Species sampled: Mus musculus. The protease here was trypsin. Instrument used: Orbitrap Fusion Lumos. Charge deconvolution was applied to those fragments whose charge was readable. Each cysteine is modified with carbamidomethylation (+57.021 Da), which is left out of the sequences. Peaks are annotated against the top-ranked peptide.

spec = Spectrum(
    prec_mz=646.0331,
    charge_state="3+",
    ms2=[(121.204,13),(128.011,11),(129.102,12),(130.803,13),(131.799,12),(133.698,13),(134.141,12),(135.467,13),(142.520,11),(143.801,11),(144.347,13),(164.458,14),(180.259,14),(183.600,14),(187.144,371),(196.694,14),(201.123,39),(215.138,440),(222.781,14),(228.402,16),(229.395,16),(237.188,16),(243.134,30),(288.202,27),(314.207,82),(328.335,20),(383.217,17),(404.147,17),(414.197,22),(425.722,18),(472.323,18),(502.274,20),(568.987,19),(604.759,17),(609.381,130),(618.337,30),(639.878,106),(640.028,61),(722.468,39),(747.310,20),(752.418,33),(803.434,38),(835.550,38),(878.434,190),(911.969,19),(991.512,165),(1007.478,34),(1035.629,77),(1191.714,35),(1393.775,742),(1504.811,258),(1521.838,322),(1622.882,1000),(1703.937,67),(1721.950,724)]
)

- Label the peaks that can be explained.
  187.144 [a2] | 201.123 [int(VT)] | 215.138 [b2] | 288.202 [y2] | 314.207 [b3] | 472.323 [y4] | 609.381 [y5] | 639.878 [y12(2+)] | 640.028 [precursor-H2O(3+)] | 722.468 [y6] | 752.418 [y14-H2O(2+)] | 803.434 [y15-NH3(2+)] | 835.550 [y7] | 1035.629 [y9] | 1191.714 [y11] | 1393.775 [y13] | 1504.811 [y14-NH3] | 1521.838 [y14] | 1622.882 [y15] | 1703.937 [y16-H2O] | 1721.950 [y16]

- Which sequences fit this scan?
  TLVTQN(deam)SGVEALIHAILR [0.85]; TLVTQ(deam)NSGVEALIHAILR [0.15]
The doubt is over which residue is modified.

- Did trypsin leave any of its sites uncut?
  None were missed.

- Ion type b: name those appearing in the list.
  b2 and b3.

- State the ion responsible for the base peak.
  You are looking at y15 at m/z 1622.882, which corresponds to the last 15 residues (TQNSGVEALIHAILR), charge 1+.